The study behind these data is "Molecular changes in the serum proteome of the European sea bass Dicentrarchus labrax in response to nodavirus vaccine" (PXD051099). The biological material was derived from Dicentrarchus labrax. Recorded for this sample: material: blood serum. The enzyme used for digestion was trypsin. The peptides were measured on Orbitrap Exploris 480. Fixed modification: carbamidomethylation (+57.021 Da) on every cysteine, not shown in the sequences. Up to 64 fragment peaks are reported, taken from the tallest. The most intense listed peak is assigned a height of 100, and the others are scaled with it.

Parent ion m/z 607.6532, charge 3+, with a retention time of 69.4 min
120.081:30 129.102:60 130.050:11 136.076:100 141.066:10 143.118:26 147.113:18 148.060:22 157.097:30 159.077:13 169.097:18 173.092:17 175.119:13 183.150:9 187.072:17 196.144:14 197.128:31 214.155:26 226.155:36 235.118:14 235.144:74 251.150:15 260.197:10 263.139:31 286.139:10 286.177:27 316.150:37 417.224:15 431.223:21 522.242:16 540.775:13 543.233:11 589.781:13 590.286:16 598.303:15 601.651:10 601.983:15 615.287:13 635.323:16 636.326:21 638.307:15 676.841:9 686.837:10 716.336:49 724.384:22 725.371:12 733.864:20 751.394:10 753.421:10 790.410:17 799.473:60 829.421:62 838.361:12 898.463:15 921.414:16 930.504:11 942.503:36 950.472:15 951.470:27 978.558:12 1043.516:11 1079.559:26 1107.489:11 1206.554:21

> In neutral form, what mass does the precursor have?
A neutral mass of 1819.938 Da follows from (m/z − 1.00728) × 3.

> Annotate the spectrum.
136.076 Imm-Y, 175.119 y1, 214.155 a2, 431.223 b7-H2O(2+), 601.651 prec-H2O(3+), 601.983 prec-NH3(3+), 615.287 y4, 676.841 y10(2+), 716.336 y5, 724.384 b6-H2O, 725.371 b6-NH3, 733.864 y11(2+), 790.410 y12(2+), 829.421 y6, 942.503 y7, 1079.559 y8

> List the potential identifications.
1. QLLNCLHIITYYNR	0.99

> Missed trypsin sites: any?
None were missed.

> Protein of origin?
Alpha-1,4 glucan phosphorylase (A0A8C4DX29), residues 577 to 590; the same sequence is also encoded elsewhere (other genes: 7).